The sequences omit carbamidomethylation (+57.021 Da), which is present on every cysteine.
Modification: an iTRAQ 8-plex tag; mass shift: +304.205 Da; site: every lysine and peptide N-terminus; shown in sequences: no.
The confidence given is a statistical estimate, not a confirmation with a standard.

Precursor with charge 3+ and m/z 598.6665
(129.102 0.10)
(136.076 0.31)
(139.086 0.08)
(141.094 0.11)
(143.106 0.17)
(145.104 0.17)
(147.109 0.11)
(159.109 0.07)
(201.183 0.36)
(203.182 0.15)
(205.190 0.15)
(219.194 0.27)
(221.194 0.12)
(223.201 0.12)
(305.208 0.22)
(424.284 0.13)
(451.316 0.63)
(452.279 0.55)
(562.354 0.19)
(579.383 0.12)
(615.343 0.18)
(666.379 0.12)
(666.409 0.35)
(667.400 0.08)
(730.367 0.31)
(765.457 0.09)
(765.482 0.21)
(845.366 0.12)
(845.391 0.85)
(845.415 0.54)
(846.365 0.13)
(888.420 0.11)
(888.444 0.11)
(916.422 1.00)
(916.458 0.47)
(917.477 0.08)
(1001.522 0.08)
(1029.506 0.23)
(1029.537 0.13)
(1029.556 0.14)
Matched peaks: 451.316: y1 | 579.383: y2 | 666.409: y3 | 765.482: y4 | 452.279: b1 | 615.343: b2 | 730.367: b3 | 845.391: b4 | 916.422: b5 | 1029.506: b6 | 562.354: y2-NH3 | 424.284: a1 | 1001.522: a6 | 136.076: Imm-Y | 305.208: intact tag
Suggested sequence: FYDDAIVSQK
Estimated probability: 99%
Chemical formula: C68[13C]14H128N18[15N]2O24
Precursor error: -2.5 ppm
Share of listed intensity explained: 57%
Cleavages seen: 9 of 9
Precursor neutral mass: 1792.978 Da

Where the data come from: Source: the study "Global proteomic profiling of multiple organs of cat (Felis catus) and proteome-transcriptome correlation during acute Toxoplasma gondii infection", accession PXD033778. Taxon: Felis catus. Recorded for this sample: time: 7 days post-infection. Digested with trypsin. Which instrument? TripleTOF 5600.